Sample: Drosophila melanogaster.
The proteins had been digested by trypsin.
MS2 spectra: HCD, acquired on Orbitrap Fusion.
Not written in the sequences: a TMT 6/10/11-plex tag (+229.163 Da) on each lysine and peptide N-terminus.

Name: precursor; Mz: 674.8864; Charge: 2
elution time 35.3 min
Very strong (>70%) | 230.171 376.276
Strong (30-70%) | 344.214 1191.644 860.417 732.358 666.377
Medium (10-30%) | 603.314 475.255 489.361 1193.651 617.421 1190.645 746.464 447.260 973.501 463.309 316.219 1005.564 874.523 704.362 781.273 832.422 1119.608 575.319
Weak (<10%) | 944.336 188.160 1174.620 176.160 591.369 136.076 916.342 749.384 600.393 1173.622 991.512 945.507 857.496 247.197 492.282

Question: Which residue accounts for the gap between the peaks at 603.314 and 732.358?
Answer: With a residue mass of 129.043, glutamate (E) matches the gap of 129.044.

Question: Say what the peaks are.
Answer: {"376.276": "y1", "489.361": "y2", "617.421": "y3", "746.464": "y4", "874.523": "y5", "1005.564": "y6", "344.214": "b1", "475.255": "b2", "603.314": "b3", "732.358": "b4", "860.417": "b5", "973.501": "b6", "600.393": "y3-NH3", "857.496": "y5-NH3", "316.219": "a1", "447.260": "a2", "575.319": "a3", "704.362": "a4", "832.422": "a5", "945.507": "a6", "666.377": "prec-NH3++", "230.171": "intact tag"}

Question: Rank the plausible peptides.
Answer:
- NMQEQIK | firm, 99%

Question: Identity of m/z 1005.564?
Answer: The identity of the m/z 1005.564 peak is y6: the last 6 residues (MQEQIK), charge 1+.

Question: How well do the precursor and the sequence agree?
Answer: m/z (calc) = 674.8866; error = -0.3 ppm.